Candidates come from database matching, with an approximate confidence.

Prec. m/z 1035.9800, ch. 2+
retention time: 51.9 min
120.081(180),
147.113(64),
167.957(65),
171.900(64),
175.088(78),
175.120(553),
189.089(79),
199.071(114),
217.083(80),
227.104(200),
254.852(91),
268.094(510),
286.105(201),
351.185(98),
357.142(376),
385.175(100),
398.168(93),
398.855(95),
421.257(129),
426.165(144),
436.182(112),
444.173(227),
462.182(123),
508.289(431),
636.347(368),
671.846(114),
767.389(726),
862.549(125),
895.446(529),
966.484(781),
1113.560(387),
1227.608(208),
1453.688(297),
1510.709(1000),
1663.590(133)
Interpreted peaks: 175.120: y1 | 421.257: y3 | 508.289: y4 | 636.347: y5 | 767.389: y6 | 895.446: y7 | 966.484: y8 | 1113.560: y9 | 1227.608: y10 | 1453.688: y12 | 1510.709: y13 | 217.083: b2 | 462.182: b5 | 199.071: b2-H2O | 286.105: b3-H2O | 357.142: b4-H2O | 444.173: b5-H2O | 189.089: a2 | 227.104: int PE | 398.168: int GPEN | 120.081: F immonium
Best candidate: DTSASVGPENFAQMQSFVR
Est. probability: 99%
Calculated monoisotopic mass: 2069.9477 Da | Error: -1.1 ppm | Bond coverage: 13 of 18 | Source protein: von Willebrand factor A domain-containing protein 2 (VWA2, Q5GFL6) | Protein positions: 537-555 | Organism: Homo sapiens | Observed mass: 2069.945 Da

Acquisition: The specimen is from Homo sapiens. MS2 fragmentation method: HCD.